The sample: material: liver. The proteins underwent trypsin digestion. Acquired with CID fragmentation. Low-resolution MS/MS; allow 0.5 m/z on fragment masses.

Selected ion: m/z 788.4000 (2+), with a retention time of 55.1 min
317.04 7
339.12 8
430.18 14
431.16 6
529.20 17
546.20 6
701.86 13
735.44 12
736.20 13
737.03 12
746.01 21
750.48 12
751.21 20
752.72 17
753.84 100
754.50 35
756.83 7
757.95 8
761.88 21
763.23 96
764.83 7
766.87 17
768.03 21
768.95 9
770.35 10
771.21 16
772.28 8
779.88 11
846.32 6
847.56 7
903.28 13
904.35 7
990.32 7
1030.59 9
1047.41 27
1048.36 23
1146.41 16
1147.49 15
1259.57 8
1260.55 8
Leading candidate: [+57.0215]-VC[+57.0215]IVGSGNWGSAIAK
Confidence: 90%
Modifications: carbamidomethylation on the N-terminus and carbamidomethylation on C2
Elemental formula: C68H110N20O21S
Explained intensity: 23%
Bonds covered: 7 of 14
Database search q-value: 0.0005
Neutral mass: 1574.785 Da
Residues whose order the peaks leave open: V1-C2, N8-W9, G10-K15
Assigned peaks: 317.04 = b2; 430.18 = b3; 529.20 = b4; 546.20 = y6; 846.32 = y8; 903.28 = y9; 904.35 = y9 13C; 990.32 = y10; 1030.59 = b9; 1047.41 = y11; 1048.36 = y11 13C; 1146.41 = y12; 1259.57 = y13